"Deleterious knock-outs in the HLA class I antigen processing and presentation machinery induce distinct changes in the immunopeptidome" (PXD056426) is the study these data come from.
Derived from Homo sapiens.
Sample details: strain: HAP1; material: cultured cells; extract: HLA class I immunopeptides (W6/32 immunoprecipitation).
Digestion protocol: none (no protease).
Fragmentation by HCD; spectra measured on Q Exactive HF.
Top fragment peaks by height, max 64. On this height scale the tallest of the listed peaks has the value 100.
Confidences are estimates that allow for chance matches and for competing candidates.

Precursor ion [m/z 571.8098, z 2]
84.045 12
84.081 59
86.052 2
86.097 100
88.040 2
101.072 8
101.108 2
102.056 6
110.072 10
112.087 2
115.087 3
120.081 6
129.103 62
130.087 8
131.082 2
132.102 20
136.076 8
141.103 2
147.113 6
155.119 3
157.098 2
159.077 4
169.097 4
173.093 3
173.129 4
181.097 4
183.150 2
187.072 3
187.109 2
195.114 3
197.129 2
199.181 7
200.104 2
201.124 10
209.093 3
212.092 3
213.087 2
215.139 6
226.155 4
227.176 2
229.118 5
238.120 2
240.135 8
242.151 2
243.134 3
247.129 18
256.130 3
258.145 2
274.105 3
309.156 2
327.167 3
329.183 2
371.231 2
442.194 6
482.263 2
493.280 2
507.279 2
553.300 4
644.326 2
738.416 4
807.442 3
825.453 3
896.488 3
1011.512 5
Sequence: KEIQAPASADI 0.99
Modified residues: none | Mass error: +6.2 ppm | Cleavages seen: 7 of 10 | Source protein: U3 small nucleolar RNA-interacting protein 2 (RRP9, O43818) | Protein positions: 129-139 | Species: Homo sapiens | Neutral mass: 1141.605 Da | Residues the ladder does not order: K1-E2, A5-A7
Explained peaks:
- y1, 132.102
- y2, 247.129
- y7, 644.326
- b2, 258.145
- b3, 371.231
- b7, 738.416
- b8, 825.453
- b9, 896.488
- b10, 1011.512
- y2-H2O, 229.118
- b2-H2O, 240.135
- b4-NH3, 482.263
- b5-NH3, 553.300
- b8-H2O, 807.442
- a1, 101.108
- internal-PAS-H2O, 238.120
- internal-PAS, 256.130
- internal-SAD, 274.105
- internal-APAS, 327.167
- internal-PASAD, 442.194
- immonium E-H2O, 84.045
- immonium K-NH3, 84.081
- immonium L/I, 86.097
- immonium D, 88.040
- immonium Q, 101.072
- immonium E, 102.056